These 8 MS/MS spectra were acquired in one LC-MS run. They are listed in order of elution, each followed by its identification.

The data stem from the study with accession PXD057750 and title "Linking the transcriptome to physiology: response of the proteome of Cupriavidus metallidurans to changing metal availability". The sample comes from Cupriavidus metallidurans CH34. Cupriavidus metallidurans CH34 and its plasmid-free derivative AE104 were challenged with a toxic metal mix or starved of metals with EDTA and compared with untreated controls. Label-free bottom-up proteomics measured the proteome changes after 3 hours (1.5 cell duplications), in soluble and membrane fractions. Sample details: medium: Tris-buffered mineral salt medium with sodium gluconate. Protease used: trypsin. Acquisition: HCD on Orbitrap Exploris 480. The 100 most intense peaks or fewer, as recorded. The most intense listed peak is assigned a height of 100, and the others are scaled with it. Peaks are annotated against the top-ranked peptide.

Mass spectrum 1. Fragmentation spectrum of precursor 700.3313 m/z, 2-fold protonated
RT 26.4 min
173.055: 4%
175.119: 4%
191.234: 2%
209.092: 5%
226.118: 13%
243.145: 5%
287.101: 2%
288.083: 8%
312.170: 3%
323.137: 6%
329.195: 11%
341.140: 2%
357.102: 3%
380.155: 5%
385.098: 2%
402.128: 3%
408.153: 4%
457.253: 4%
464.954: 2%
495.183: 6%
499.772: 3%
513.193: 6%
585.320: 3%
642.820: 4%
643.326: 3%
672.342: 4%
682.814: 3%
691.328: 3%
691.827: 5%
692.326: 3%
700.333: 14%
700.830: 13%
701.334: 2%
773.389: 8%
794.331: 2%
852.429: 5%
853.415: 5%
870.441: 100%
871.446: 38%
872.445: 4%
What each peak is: 173.06: b2 | 175.12: y1 | 226.12: int. QP | 243.15: int. NK | 287.10: int. GDN | 288.08: b3 | 312.17: y3-NH3 | 329.20: y3 | 385.10: b4-NH3 | 402.13: b4 | 457.25: y4 | 499.77: y9++ | 513.19: b5-NH3 | 585.32: y5 | 642.82: y12++ | 643.33: y12++ isotope | 672.34: y6 | 691.33: parent-H2O++ | 691.83: parent-NH3++ | 692.33: parent-NH3++ isotope | 700.33: parent++ | 700.83: parent++ isotope | 701.33: parent++ 2nd isotope | 773.39: y7 | 852.43: y8-H2O | 853.42: y8-NH3 | 870.44: y8 | 871.45: y8 isotope | 872.45: y8 2nd isotope
Candidates, best first:
* DGDNKPTSQQPGR | very strong, 99%

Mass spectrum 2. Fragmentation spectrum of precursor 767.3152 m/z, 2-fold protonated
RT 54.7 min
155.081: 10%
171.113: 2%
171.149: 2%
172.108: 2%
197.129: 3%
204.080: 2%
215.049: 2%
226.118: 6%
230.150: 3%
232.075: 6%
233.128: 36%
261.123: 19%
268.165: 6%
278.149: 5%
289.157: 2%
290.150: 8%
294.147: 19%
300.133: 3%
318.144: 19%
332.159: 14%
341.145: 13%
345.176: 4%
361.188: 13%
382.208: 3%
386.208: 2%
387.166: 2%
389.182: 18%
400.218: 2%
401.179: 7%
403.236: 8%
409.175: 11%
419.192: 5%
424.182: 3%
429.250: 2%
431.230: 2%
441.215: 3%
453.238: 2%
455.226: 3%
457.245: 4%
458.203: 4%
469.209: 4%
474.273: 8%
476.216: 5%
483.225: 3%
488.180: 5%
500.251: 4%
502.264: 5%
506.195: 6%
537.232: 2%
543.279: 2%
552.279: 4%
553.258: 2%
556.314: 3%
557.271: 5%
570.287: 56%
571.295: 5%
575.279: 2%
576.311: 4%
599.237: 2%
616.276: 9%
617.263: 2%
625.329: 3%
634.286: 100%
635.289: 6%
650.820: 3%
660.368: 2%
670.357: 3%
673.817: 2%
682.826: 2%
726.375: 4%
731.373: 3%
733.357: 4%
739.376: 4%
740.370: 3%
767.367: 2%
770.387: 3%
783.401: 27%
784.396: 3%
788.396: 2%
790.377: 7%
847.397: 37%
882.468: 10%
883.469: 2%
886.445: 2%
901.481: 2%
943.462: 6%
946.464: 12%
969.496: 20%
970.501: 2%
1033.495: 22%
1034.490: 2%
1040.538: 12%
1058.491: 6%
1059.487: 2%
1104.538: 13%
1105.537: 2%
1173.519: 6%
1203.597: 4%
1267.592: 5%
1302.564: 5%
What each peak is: 204.08: a2 | 232.08: b2 | 289.16: y2 | 361.19: y6-H2O++ | 576.31: y5 | 739.38: y6 | 886.45: y7 | 943.46: y8 | 1058.49: y9 | 1059.49: y9 isotope | 1173.52: y10 | 1302.56: y11
Candidates, best first:
* AC(+57.02)EDN(+0.98)GFYSSLNR | strong, 90%

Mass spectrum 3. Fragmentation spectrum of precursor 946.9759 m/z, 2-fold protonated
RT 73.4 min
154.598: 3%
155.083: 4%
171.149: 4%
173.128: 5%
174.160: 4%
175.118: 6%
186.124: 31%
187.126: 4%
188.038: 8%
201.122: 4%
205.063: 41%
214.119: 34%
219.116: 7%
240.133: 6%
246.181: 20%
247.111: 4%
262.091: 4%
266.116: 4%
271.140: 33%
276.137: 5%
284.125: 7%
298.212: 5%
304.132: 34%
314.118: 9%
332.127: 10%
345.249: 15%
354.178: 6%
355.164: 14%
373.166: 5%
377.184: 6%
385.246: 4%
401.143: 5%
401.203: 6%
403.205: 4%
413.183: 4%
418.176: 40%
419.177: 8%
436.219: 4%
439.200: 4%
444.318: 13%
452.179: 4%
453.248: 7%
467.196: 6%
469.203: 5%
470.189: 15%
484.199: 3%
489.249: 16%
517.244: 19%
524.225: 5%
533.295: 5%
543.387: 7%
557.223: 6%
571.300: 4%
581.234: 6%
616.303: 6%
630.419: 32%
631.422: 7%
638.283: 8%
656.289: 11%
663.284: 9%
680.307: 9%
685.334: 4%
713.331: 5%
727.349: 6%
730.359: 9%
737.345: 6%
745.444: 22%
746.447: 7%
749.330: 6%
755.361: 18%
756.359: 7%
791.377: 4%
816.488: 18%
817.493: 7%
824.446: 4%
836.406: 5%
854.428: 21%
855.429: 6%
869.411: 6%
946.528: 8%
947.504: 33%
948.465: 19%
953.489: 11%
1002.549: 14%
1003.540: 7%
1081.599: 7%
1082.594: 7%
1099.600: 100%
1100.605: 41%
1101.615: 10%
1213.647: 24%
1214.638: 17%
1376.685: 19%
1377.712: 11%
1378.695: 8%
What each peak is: 155.08: int. PG | 186.12: a2 | 187.13: a2 isotope | 205.06: int. GM(+15.99) | 214.12: b2 | 219.12: int. M(+15.99)V-CO | 246.18: y2 | 247.11: int. M(+15.99)V | 266.12: int. PGE-H2O | 271.14: b3 | 284.13: int. PGE | 298.21: int. VVV | 304.13: int. VGM(+15.99) | 345.25: y3 | 354.18: b4-CH4SO | 355.16: int. PGEA | 377.18: int. VYN | 385.25: int. SVVV | 401.20: int. N(+0.98)SVV | 418.18: b4 | 419.18: b4 isotope | 444.32: y4 | 453.25: b5-CH4SO | 467.20: int. GM(+15.99)VY | 470.19: int. PGEAN(+0.98) | 489.25: a5 | 517.24: b5 | 543.39: y5 | 557.22: int. PGEAN(+0.98)S | 630.42: y6 | 631.42: y6 isotope | 663.28: b6-NH3 | 680.31: b6 | 745.44: y7 | 746.45: y7 isotope | 816.49: y8 | 817.49: y8 isotope | 1002.55: y10 | 1081.60: y11-H2O | 1082.59: y11-H2O isotope | 1099.60: y11 | 1100.61: y11 isotope | 1101.62: y11 2nd isotope | 1213.65: y12
Candidates, best first:
* NVGM(+15.99)VYNPGEAN(+0.98)SVVVVK | very strong, 99%

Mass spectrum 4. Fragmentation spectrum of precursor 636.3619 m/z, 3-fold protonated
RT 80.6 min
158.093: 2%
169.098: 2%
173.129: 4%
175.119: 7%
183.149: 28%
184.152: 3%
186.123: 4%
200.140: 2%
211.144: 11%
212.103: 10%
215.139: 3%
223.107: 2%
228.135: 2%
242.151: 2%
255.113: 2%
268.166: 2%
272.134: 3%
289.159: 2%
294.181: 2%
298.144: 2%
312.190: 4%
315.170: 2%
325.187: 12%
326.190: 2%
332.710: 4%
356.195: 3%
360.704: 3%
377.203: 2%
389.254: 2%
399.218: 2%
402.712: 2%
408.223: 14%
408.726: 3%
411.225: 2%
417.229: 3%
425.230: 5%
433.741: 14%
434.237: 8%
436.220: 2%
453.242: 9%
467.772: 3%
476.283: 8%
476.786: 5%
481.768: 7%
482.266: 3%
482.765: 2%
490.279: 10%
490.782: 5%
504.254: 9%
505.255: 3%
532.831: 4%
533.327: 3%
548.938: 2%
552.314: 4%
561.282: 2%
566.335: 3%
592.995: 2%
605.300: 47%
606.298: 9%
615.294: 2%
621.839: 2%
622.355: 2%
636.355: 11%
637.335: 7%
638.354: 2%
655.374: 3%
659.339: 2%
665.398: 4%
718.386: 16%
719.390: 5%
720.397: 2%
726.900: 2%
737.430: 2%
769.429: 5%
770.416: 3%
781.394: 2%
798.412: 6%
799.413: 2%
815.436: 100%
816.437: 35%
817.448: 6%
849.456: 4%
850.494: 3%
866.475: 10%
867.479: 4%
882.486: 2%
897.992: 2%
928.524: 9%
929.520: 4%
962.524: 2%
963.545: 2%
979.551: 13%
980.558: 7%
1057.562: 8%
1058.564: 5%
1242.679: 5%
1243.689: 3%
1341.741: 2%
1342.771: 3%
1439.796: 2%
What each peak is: 158.09: y1-NH3 | 175.12: y1 | 183.15: a2 | 184.15: a2 isotope | 200.14: int. NL-CO | 211.14: b2 | 212.10: int. PN | 215.14: int. IT | 228.14: int. NL | 242.15: int. LQ | 272.13: y2-NH3 | 289.16: y2 | 294.18: int. PIT-H2O | 312.19: int. PIT | 325.19: b3 | 326.19: b3 isotope | 356.20: int. NLQ | 399.22: y7-H2O++ | 408.22: y7++ | 408.73: y7++ isotope | 453.24: int. PNLQ | 481.77: b8-NH3++ | 482.27: b8-NH3++ isotope | 482.77: b8-NH3++ 2nd isotope | 490.28: b8++ | 490.78: b8++ isotope | 504.25: y4 | 505.26: y4 isotope | 552.31: int. PNLQV | 566.34: b5 | 605.30: y5 | 606.30: y5 isotope | 621.84: y10++ | 665.40: b6 | 718.39: y6 | 719.39: y6 isotope | 720.40: y6 2nd isotope | 726.90: y12-NH3++ | 737.43: b13-NH3++ | 798.41: y7-NH3 | 799.41: y7-NH3 isotope | 815.44: y7 | 816.44: y7 isotope | 817.45: y7 2nd isotope | 928.52: y8 | 929.52: y8 isotope | 962.52: b8-NH3 | 979.55: b8 | 980.56: b8 isotope | 1057.56: y9 | 1058.56: y9 isotope | 1242.68: y10 | 1243.69: y10 isotope | 1341.74: y11
Candidates, best first:
* LPNLQVK(+57.02)EIPITSQNR | strong, 90%

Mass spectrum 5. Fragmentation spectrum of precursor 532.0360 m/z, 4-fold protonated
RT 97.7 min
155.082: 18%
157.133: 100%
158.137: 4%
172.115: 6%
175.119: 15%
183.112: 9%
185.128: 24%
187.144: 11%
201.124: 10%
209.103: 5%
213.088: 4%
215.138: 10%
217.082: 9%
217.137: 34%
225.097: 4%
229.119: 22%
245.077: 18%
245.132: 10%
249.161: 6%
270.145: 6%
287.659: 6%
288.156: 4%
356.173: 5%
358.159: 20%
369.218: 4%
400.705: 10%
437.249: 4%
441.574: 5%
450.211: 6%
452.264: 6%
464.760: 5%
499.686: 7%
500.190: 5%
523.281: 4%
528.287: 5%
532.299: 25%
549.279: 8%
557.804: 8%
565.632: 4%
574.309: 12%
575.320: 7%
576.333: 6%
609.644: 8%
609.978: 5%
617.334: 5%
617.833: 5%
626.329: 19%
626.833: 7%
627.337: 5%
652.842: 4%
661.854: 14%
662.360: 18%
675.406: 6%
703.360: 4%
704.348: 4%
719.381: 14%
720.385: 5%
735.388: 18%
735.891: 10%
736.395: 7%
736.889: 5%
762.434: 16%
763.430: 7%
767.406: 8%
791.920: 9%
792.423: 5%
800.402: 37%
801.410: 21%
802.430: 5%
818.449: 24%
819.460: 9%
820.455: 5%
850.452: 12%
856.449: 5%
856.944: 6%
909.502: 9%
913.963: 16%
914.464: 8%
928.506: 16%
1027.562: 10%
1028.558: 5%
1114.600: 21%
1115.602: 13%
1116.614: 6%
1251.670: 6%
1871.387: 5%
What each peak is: 157.13: a2 | 158.14: a2 isotope | 175.12: y1 | 185.13: b2 | 201.12: int. LD-CO | 209.10: int. AH | 217.08: int. DE-CO | 225.10: int. HS | 229.12: int. LD | 245.08: int. DE | 287.66: y4++ | 356.17: int. FAH | 358.16: int. LDE | 400.71: y6++ | 437.25: y3 | 441.57: y11+++ | 452.26: int. HSVK | 464.76: y7++ | 528.29: y13+++ | 549.28: b10++ | 557.80: y9++ | 574.31: y4 | 609.64: y15+++ | 609.98: y15+++ isotope | 617.33: y10-H2O++ | 617.83: y10-H2O++ isotope | 626.33: y10++ | 626.83: y10++ isotope | 627.34: y10++ 2nd isotope | 652.84: y11-H2O++ | 661.85: y11++ | 662.36: y11++ isotope | 703.36: y5 | 735.39: y12++ | 735.89: y12++ isotope | 736.40: y12++ 2nd isotope | 767.41: b14-NH3++ | 791.92: y13++ | 792.42: y13++ isotope | 800.40: y6 | 801.41: y6 isotope | 802.43: b7 | 856.45: y14++ | 856.94: y14++ isotope | 913.96: y15++ | 914.46: y15++ isotope | 928.51: y7 | 1027.56: y8 | 1028.56: y8 isotope | 1114.60: y9 | 1115.60: y9 isotope | 1116.61: y9 2nd isotope | 1251.67: y10
Candidates, best first:
* AILDELFAHSVKPEHVYR picked at isotope +1 | very strong, 99%

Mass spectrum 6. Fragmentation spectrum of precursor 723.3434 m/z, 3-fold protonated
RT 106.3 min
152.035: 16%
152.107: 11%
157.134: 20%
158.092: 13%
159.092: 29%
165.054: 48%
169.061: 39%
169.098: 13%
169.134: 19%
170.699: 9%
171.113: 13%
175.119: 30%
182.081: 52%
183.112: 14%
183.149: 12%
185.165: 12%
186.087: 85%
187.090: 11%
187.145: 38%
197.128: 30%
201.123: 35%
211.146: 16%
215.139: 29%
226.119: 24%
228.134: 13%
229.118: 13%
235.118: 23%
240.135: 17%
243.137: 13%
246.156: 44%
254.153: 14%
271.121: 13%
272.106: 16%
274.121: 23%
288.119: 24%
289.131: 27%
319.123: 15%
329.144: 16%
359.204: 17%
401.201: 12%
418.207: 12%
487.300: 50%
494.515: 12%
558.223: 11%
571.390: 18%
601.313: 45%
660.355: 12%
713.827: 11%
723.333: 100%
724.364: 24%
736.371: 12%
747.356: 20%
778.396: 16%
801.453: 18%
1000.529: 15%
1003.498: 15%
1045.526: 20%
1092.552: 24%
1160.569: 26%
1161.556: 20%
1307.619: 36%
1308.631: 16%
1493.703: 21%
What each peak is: 159.09: immonium W | 187.15: a2 | 197.13: b2-H2O | 215.14: b2 | 288.12: int. TAD | 401.20: b4 | 487.30: y4 | 747.36: y12++ | 801.45: y7 | 1045.53: y9 | 1160.57: y10 | 1307.62: y11 | 1308.63: y11 isotope | 1493.70: y12
Candidates, best first:
* LTADLC(+57.02)WFDDESLNPSRK picked at isotope +1 | strong, 90%

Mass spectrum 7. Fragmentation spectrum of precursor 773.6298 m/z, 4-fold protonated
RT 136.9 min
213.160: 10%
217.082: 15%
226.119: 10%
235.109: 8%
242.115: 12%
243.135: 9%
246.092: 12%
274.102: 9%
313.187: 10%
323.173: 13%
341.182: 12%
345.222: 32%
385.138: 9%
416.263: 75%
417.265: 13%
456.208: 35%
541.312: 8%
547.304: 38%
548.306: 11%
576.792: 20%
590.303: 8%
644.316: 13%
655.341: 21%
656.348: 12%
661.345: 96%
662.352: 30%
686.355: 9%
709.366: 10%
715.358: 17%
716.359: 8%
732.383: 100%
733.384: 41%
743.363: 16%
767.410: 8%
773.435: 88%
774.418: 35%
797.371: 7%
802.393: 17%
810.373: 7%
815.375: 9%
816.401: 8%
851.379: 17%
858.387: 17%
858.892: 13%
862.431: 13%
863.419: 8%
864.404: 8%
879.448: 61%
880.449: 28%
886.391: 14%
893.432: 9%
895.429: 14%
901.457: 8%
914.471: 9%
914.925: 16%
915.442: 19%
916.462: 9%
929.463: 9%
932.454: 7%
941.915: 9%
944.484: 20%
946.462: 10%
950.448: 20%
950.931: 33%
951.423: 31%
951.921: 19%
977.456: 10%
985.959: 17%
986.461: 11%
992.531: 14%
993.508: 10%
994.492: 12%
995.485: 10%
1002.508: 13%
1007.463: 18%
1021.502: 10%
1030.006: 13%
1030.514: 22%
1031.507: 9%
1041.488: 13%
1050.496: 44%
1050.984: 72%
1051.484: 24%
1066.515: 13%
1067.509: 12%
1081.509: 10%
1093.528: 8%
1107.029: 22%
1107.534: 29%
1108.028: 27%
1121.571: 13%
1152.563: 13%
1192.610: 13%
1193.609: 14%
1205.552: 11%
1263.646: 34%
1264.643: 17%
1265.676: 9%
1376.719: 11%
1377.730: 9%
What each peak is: 242.12: int. PGS | 341.18: int. PGSV | 345.22: y3 | 416.26: y4 | 417.27: y4 isotope | 456.21: int. PGSVN(+0.98) | 547.30: y5 | 548.31: y5 isotope | 644.32: y6-NH3 | 655.34: b7 | 656.35: b7 isotope | 661.35: y6 | 662.35: y6 isotope | 715.36: y7-NH3 | 716.36: y7-NH3 isotope | 732.38: y7 | 733.38: y7 isotope | 862.43: y8-NH3 | 879.45: y8 | 880.45: y8 isotope | 946.46: b10 | 992.53: y9 | 1041.49: b22-NH3++ | 1121.57: y10 | 1192.61: y11 | 1193.61: y11 isotope | 1263.65: y12 | 1264.64: y12 isotope | 1376.72: y13 | 1377.73: y13 isotope
Candidates, best first:
* AKPGSVN(+0.98)FGSSGNGTSQHLAAELFANMAGLR picked at isotope +1 | strong, 90%

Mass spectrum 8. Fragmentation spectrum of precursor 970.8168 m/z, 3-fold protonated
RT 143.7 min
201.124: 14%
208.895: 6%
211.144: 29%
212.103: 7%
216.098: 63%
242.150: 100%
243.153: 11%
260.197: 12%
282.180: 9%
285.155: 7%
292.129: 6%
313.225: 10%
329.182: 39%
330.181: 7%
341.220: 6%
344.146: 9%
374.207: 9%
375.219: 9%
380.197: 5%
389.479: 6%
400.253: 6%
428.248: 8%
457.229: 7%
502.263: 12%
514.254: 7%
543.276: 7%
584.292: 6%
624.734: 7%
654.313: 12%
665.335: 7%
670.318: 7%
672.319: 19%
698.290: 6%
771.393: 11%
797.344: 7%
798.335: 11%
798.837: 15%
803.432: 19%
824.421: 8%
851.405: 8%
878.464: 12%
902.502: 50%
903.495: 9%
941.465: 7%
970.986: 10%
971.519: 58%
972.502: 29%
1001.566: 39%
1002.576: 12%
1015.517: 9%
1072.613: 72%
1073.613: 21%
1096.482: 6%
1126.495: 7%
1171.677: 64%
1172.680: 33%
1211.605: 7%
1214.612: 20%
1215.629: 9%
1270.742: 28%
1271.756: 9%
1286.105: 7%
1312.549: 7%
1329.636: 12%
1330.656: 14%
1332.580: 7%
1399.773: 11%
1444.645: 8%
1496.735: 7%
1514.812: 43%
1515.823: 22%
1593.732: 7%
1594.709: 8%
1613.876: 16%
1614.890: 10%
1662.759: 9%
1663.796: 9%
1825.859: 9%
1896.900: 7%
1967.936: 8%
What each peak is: 242.15: b3 | 243.15: b3 isotope | 260.20: y2 | 313.23: a4 | 341.22: b4 | 374.21: int. PIY | 375.22: y3 | 502.26: int. PIYQ | 665.34: y12++ | 803.43: y7-H2O | 878.46: y8 | 1015.52: y9 | 1214.61: y11 | 1329.64: y12 | 1444.65: y13 | 1662.76: y15 | 1825.86: y16 | 1896.90: y17 | 1967.94: y18
Candidates, best first:
* AVAVPIYQTAAYAFDN(+0.98)AQHGADLFDLK | very strong, 98%